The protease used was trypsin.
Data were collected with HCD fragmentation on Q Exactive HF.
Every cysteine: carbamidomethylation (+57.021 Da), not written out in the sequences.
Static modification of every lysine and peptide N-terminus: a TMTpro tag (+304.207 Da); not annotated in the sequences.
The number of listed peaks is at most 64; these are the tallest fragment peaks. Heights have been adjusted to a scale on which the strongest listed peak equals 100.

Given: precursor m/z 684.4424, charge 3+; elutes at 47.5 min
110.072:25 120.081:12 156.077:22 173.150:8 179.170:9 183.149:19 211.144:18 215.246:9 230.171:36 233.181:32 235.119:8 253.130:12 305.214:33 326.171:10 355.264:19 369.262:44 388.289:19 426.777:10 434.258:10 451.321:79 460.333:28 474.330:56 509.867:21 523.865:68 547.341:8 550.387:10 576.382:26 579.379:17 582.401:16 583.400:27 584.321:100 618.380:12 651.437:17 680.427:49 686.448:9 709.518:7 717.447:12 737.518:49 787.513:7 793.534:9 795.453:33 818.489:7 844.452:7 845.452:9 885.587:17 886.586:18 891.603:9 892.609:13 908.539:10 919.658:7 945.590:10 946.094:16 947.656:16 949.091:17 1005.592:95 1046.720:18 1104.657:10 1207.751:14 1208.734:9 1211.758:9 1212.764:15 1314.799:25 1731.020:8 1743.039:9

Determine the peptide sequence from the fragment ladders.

Precursor (3+) at m/z 684.4424: neutral mass 2050.305 Da.

The y ladder begins at 19.018 (water plus a proton) and is read from the C-terminus:
y1 451.321: +432.303 = K(+304.21)
y2 579.379: +128.058 = Q
y3 680.427: +101.048 = T
y4 795.453: +115.026 = D
y5 908.539: +113.086 = L/I
y6 1005.592: +97.053 = P
y7 1104.657: +99.065 = V
y9 1314.799: +210.142 = perhaps L/I + P (order unknown)
Going from the last y ion to the whole peptide (MH+): 736.51 = K(+304.21) with the terminal +304.21

In the b series, reading runs from the N-terminus and begins at a proton (1.007):
b1 737.518: +736.511 = K(+304.21) with the terminal +304.21
b3 947.656: +210.138 = perhaps L/I + P (order unknown)
b4 1046.720: +99.064 = V

Putting the steps together: K[210.138 Da]VPLDTQK. This is not a full sequence. L is written for L/I.

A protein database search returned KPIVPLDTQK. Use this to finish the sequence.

Gap 210.138 -> PI (210.137)
Peptide mass: 2050.297 Da (calculated).

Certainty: confident, 99%
Marked peaks: 1005.592 y6 | 451.321 y1 | 523.865 b4^2 | 474.330 b3^2 | 680.427 y3 | 737.518 b1 | 369.262 b1^2 | 305.214 tag ion | 795.453 y4 | 1314.799 y9 | 183.149 internal PI-CO | 1046.720 b4 | 211.144 internal PI | 579.379 y2 | 947.656 b3 | 326.171 internal PLD | 908.539 y5 | 1104.657 y7 | 686.448 b7^2 | 919.658 a3 | 709.518 a1